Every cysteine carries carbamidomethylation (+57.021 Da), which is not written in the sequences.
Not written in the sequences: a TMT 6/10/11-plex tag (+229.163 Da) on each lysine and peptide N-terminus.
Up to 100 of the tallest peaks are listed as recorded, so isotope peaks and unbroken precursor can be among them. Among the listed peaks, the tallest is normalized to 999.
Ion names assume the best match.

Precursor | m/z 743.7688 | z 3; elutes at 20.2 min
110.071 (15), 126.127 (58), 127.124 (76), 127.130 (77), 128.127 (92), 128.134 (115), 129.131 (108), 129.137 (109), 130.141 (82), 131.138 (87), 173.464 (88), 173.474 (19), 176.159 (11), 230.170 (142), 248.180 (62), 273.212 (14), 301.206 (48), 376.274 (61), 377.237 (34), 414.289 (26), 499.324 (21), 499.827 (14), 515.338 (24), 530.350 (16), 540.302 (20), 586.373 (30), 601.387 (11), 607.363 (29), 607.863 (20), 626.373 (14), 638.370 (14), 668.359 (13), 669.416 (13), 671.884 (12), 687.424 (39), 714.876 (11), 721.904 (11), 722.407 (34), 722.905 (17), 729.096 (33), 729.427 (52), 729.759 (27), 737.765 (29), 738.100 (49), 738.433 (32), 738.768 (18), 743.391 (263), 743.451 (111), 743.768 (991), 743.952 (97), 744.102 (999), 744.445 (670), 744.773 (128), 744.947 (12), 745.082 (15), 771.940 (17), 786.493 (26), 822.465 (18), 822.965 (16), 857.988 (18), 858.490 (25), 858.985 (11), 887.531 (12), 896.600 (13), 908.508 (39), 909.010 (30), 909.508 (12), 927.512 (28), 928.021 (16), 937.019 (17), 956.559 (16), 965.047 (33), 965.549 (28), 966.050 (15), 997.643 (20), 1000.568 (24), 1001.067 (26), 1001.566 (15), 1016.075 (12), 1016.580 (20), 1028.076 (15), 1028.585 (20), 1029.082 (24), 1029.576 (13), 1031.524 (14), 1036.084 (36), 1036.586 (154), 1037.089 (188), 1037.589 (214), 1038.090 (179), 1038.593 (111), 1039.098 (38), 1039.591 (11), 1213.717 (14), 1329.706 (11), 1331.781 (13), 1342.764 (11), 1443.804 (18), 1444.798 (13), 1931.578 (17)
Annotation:
126.127 reporter ion
127.124 reporter ion
127.130 reporter ion
128.127 reporter ion
128.134 reporter ion
129.131 reporter ion
129.137 reporter ion
130.141 reporter ion
131.138 reporter ion
230.170 tag ion
273.212 a1
301.206 b1
376.274 y1
414.289 b2
499.324 y4 2+
499.827 y4 2+ 13C
515.338 b3
586.373 b4
607.363 y6 2+
607.863 y6 2+ 13C
669.416 b5-H2O
671.884 y7 2+
687.424 b5
722.407 y8 2+
722.905 y8 2+ 13C
737.765 prec-H2O 3+
738.100 prec-H2O 3+ 13C
738.433 prec-H2O 3+ 13C2
738.768 prec-H2O 3+ 13C3
743.768 prec 3+
744.102 prec 3+ 13C
771.940 y9 2+
786.493 b6
822.465 y10 2+
822.965 y10 2+ 13C
857.988 y11 2+
858.490 y11 2+ 13C
858.985 y11 2+ 13C2
887.531 b7
896.600 y3
908.508 y12 2+
909.010 y12 2+ 13C
909.508 y12 2+ 13C2
927.512 b13 2+
928.021 b13 2+ 13C
965.047 y13 2+
965.549 y13 2+ 13C
966.050 y13 2+ 13C2
997.643 y4
1016.580 b8
1213.717 y6
1342.764 y7
1443.804 y8
1444.798 y8 13C
Top hit: ALTATVTESETYKK - 99%
Elemental formula: C91[13C]12H172N19[15N]3O31; Theoretical neutral mass: 2228.2872 Da; Share of listed intensity explained: 57%; Bond coverage: 11 of 13; Protein's organism: Chaetomium thermophilum; Observed mass: 2228.285 Da; Order taken from the database: S9-E10, Y12-K13

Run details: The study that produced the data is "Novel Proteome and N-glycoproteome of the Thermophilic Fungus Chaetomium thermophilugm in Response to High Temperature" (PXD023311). The analysed material came from Thermochaetoides thermophila. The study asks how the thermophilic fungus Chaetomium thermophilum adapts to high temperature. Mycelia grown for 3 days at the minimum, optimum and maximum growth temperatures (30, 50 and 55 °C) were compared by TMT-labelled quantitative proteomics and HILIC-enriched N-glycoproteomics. Sample conditions: strain: CGMCC 3.17990; material: mycelium; medium: CCM medium; time: 3 days growth; temperature: 30, 50 and 55 °C mixed in one TMT set; fraction: 7. Enzymatic digestion was performed using trypsin. Spectra from Q Exactive Plus, fragmentation method HCD.